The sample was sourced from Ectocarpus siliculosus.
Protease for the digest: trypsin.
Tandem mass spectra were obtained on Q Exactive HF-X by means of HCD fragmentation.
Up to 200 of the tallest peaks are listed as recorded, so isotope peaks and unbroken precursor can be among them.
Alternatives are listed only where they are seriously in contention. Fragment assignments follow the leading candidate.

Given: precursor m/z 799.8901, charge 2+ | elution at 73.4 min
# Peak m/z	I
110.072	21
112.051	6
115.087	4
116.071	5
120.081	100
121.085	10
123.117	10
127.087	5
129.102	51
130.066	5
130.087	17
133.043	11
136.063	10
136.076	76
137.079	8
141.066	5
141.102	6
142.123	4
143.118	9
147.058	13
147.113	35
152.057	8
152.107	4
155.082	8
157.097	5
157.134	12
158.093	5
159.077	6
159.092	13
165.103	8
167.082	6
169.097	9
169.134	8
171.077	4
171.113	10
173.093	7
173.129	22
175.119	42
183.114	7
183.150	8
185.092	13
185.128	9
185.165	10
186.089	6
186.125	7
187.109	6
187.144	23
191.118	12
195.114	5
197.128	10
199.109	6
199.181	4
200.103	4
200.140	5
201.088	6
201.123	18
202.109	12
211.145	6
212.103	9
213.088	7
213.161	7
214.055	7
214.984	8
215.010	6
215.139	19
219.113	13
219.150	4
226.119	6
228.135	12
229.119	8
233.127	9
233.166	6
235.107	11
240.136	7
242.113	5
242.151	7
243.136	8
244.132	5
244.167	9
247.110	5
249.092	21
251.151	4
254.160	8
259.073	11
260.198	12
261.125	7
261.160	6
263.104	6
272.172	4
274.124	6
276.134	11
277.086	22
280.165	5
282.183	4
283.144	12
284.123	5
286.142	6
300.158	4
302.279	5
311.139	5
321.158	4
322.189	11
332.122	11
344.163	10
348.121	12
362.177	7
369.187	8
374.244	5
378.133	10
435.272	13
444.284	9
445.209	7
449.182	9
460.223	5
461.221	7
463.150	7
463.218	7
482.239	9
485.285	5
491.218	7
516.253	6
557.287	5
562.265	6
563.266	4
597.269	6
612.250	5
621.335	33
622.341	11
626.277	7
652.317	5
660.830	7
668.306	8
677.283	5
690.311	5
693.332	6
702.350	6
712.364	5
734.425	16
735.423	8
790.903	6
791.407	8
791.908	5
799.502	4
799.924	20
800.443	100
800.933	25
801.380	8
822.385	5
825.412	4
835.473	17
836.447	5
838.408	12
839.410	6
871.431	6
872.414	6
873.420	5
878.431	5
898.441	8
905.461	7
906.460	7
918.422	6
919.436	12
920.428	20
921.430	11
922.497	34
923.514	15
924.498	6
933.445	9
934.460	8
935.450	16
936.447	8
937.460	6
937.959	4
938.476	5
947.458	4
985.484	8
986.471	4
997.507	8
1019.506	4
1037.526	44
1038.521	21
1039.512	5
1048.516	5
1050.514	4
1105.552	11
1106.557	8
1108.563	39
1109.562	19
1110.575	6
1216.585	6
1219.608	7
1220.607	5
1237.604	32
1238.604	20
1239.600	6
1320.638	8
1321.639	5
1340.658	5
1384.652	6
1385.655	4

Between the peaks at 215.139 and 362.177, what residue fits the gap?
Difference 147.038, in line with methionine (M) with oxidation (residue mass 147.035).

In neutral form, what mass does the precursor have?
(m/z − 1.00728) × 2 = 1597.766 Da.

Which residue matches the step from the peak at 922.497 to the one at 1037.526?
The gap is 115.029, which matches aspartate (D), residue mass 115.027.

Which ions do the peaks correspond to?
175.119 y1 +R | 322.189 y2 +F | 435.272 y3 +L | 621.335 y5 +GE | 734.425 y6 +L | 835.473 y7 +T | 922.497 y8 +S | 1037.526 y9 +D | 1108.563 y10 +A | 1237.604 y11 +E | 1384.652 y12 +M(+15.99) | 215.139 b2 +LT | 362.177 b3 +M(+15.99) | 491.218 b4 +E | 677.283 b6 +AD | 158.093 y1-17 | 905.461 y8-17 | 1019.506 y9-18 | 1219.608 y11-18 | 1320.638 y12-64 | 197.128 b2-18 | 344.163 b3-18 | 187.144 a2 | 300.158 int LGE | 348.121 int M(+15.99)EA | 378.133 int TM(+15.99)E | 463.150 int M(+15.99)EAD | 120.081 immonium F | 121.085 immonium F M+1 | 622.341 y5 M+1 | 735.423 y6 M+1 | 906.460 y8-17 M+1 | 1038.521 y9 M+1 | 1109.562 y10 M+1 | 1110.575 y10 M+2 | 1220.607 y11-18 M+1 | 1238.604 y11 M+1 | 1239.600 y11 M+2 | 1321.639 y12-64 M+1 | 1385.655 y12 M+1

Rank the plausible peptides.
LTM(+15.99)EADSTLGELFR
Confidence: 0.99

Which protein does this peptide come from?
Thioredoxin domain-containing protein (Esi_0043_0092, D8LN57), residues 848 to 861.

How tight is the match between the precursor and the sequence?
The error is -0.1 ppm relative to the theoretical m/z of 799.8902.